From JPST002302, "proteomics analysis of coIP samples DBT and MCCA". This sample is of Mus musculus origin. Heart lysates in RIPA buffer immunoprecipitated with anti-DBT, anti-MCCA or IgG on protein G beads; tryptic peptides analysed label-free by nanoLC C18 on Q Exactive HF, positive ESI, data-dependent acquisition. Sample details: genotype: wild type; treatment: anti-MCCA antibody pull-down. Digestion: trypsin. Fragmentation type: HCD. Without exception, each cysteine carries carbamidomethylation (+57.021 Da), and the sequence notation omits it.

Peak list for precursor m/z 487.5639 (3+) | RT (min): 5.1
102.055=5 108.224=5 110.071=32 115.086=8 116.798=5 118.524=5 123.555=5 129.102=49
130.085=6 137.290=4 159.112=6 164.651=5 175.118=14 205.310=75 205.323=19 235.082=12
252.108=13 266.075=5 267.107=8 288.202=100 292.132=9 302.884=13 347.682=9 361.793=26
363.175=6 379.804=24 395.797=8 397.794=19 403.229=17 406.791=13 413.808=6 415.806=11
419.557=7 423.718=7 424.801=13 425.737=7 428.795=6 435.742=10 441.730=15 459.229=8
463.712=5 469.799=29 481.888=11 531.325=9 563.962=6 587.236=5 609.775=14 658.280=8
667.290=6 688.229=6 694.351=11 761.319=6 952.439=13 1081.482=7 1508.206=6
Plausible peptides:
1. KNHEEEM[Dioxidation]KDLR (90%)
Modifications: dioxidation on M7 | Matched intensity: 34% | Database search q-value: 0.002 | Observed mass: 1459.670 Da
Explained peaks:
102.055=5 [Imm-E] 108.224=5 [?] 110.071=32 [Imm-H] 115.086=8 [?] 116.798=5 [?] 118.524=5 [?] 123.555=5 [?] 129.102=49 [?]
130.085=6 [?] 137.290=4 [?] 159.112=6 [?] 164.651=5 [?] 175.118=14 [y1] 205.310=75 [?] 205.323=19 [?] 235.082=12 [?]
252.108=13 [?] 266.075=5 [?] 267.107=8 [?] 288.202=100 [y2] 292.132=9 [?] 302.884=13 [?] 347.682=9 [y5^2+] 361.793=26 [?]
363.175=6 [b3-NH3] 379.804=24 [?] 395.797=8 [?] 397.794=19 [?] 403.229=17 [y3] 406.791=13 [?] 413.808=6 [?] 415.806=11 [?]
419.557=7 [?] 423.718=7 [?] 424.801=13 [?] 425.737=7 [?] 428.795=6 [?] 435.742=10 [?] 441.730=15 [?] 459.229=8 [?]
463.712=5 [?] 469.799=29 [?] 481.888=11 [prec-NH3^3+] 531.325=9 [y4] 563.962=6 [?] 587.236=5 [b9^2+] 609.775=14 [y9^2+] 658.280=8 [y10-NH3^2+]
667.290=6 [?] 688.229=6 [?] 694.351=11 [y5] 761.319=6 [?] 952.439=13 [y7] 1081.482=7 [y8] 1508.206=6 [?]